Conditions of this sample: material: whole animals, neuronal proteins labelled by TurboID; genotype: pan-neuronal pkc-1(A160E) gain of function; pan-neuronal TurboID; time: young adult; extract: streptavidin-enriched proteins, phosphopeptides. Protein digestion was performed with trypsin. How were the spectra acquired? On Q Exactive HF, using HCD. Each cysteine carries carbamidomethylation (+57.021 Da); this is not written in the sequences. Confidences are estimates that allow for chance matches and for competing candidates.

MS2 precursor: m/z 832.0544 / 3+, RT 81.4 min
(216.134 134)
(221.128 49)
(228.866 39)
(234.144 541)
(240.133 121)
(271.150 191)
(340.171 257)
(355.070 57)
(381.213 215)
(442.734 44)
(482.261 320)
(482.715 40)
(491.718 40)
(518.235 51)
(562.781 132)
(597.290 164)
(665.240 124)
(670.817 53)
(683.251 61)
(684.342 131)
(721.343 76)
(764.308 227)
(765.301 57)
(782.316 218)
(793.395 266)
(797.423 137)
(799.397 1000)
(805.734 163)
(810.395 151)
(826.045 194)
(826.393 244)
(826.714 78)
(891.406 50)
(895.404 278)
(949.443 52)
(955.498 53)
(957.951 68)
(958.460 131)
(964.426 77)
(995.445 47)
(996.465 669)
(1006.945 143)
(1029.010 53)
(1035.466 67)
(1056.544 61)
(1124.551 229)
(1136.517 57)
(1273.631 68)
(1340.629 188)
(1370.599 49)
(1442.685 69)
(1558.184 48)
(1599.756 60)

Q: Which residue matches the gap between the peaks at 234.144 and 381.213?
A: gap=147.069; residue=phenylalanine (F); residue mass=147.068

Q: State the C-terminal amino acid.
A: Lysine [K].

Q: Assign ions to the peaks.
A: 799.397 -> p-H3PO4(3+); 996.465 -> y9; 234.144 -> y2; 482.261 -> y4; 895.404 -> b8; 340.171 -> b3-H3PO4; 826.393 -> p-NH3(3+); 1124.551 -> y10; 764.308 -> b7-H2O; 782.316 -> b7; 381.213 -> y3; 826.045 -> p-H2O(3+); 271.150 -> b2; 1340.629 -> y12; 597.290 -> y5; 810.395 -> y7; 1006.945 -> b19(2+); 797.423 -> b8-H3PO4; 216.134 -> y2-H2O; 562.781 -> y10(2+); 684.342 -> b7-H3PO4; 958.460 -> b19-H3PO4(2+) 13C; 665.240 -> b6-H2O; 964.426 -> b9-H2O; 721.343 -> y13(2+); 957.951 -> b19-H3PO4(2+); 1035.466 -> b10-H2O; 683.251 -> b6; 1056.544 -> b11-H3PO4; 1599.756 -> y15; 1136.517 -> b11-H2O; 765.301 -> b7-NH3; 955.498 -> b10-H3PO4; 670.817 -> y12(2+); 1029.010 -> y20(2+); 949.443 -> b18(2+); 518.235 -> b10-H2O(2+); 891.406 -> b17-NH3(2+); 1370.599 -> b13; 442.734 -> b9-H3PO4(2+); 482.715 -> b9-H2O(2+); 491.718 -> b9(2+)

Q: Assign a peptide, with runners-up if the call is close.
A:
* RNS(ph)SASVISATSEKGENVDTFSK, probability 0.85
* RNSS(ph)ASVISATSEKGENVDTFSK, probability 0.10

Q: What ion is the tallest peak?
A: It is p-H3PO4(3+) at m/z 799.397: the whole peptide after loss of phosphoric acid.

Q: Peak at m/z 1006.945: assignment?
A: The peak at m/z 1006.945 is assigned to b19(2+), which represents the first 19 residues (RNSSASVISATSEKGENVD), charge 2+.

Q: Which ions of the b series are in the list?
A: b2, b6, b7, b8, b9, b13, b18 and b19.